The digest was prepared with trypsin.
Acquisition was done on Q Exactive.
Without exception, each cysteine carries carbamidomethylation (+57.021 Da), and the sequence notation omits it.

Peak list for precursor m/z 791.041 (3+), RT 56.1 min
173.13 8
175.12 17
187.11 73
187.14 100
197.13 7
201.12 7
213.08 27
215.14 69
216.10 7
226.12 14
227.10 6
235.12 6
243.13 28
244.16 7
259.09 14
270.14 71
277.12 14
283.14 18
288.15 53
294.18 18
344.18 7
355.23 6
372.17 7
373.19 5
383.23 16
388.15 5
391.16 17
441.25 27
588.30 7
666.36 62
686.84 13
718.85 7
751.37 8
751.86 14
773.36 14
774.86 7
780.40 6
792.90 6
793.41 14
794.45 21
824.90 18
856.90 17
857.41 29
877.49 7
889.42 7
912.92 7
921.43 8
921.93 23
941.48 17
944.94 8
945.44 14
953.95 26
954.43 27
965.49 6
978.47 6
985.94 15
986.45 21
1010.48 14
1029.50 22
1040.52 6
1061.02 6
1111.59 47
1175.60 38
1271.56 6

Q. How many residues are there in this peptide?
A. The peptide has 19 residues.

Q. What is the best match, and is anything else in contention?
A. SVTLEEFENM[+15.9949]PHM[+15.9949]KPQFFK
Certainty: 99%
Runners-up: none in contention

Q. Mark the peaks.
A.
b2: 187.11
b3-H2O: 270.14
b3: 288.15
y2: 294.18
int(TLE): 344.18
int(LEE): 372.17
int(M[+15.9949]KP): 373.19
b4-H2O: 383.23
int(FEN): 391.16
y3: 441.25
y9++: 588.30
y5: 666.36
y11-CH4SO++: 686.84
y11++: 718.85
y6: 794.45
y13-CH4SO++: 824.90
y13++: 856.90
y13++ isotope: 857.41
y7-CH4SO: 877.49
y14-CH4SO++: 889.42
y14-NH3++: 912.92
y14++: 921.43
y7: 941.48
y15++: 985.94
y15++ isotope: 986.45
y9: 1175.60

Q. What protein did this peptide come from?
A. Transglutaminase-like domain-containing protein (DPMN_165243, A0A9D4EVQ6), residues 827 to 845.

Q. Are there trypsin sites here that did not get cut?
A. No missed sites.

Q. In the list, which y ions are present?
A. y2, y3, y5, y6, y7, y9, y11, y13, y14 and y15.

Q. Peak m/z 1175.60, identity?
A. The signal at m/z 1175.60 is annotated y9: the last 9 residues (PHMKPQFFK), charge 1+.